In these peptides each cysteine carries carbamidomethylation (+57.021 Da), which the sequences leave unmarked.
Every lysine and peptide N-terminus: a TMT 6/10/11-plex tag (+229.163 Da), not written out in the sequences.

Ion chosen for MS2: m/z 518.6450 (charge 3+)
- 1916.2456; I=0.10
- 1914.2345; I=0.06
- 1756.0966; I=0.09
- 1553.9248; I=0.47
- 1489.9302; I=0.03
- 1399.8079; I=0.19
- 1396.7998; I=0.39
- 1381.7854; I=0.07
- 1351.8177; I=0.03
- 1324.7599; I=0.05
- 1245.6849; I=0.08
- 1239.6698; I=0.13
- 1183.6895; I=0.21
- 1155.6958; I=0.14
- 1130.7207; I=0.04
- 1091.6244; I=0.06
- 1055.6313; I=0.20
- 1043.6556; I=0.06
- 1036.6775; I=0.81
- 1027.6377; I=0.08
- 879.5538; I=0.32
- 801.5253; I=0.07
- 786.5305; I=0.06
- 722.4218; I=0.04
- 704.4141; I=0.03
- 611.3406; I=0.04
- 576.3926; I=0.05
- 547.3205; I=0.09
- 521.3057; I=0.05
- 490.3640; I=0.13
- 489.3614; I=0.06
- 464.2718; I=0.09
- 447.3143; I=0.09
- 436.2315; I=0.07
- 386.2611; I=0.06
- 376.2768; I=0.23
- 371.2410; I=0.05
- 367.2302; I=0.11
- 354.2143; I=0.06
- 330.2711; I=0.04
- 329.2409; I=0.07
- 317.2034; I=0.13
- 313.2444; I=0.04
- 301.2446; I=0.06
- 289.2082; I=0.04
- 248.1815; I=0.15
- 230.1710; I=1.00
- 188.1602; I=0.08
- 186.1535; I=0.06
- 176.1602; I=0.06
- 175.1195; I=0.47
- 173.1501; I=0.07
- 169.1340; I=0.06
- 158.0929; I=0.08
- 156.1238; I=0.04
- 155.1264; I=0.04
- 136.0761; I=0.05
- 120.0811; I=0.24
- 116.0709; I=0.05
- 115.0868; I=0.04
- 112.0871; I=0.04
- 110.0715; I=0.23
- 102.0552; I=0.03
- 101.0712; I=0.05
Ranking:
1. SFFSKQPVR [99%]
Precursor error: +0.0 ppm; Intensity explained: 41%; Bonds covered: 6 of 8; Protein's organism: Homo sapiens; Measured neutral mass: 1552.913 Da
Labelled peaks: 175.1195 is y1; 371.2410 is y3; 317.2034 is b1; 464.2718 is b2; 611.3406 is b3; 1055.6313 is b5; 1183.6895 is b6; 158.0929 is y1-NH3; 354.2143 is y3-NH3; 289.2082 is a1; 1027.6377 is a5; 1155.6958 is a6; 1553.9248 is prec; 101.0712 is Imm-Q; 112.0871 is Imm-R-NH3; 120.0811 is Imm-F; 230.1710 is whole tag

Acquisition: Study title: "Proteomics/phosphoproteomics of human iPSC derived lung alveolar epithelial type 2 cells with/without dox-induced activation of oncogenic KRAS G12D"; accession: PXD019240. Taxonomy: Homo sapiens. Recorded for this sample: strain: iPSC line with NKX2-1 GFP and SFTPC tdTomato reporters; material: iPSC-derived alveolar epithelial type 2 cells; genotype: doxycycline-inducible KRAS G12D in AAVS1; extract: whole proteome; tmt mix: doxycycline vs vehicle. Protease for the digest: trypsin. MS instrument: Q Exactive HF-X. Fragments with a clear isotope pattern were recalculated as singly charged ions.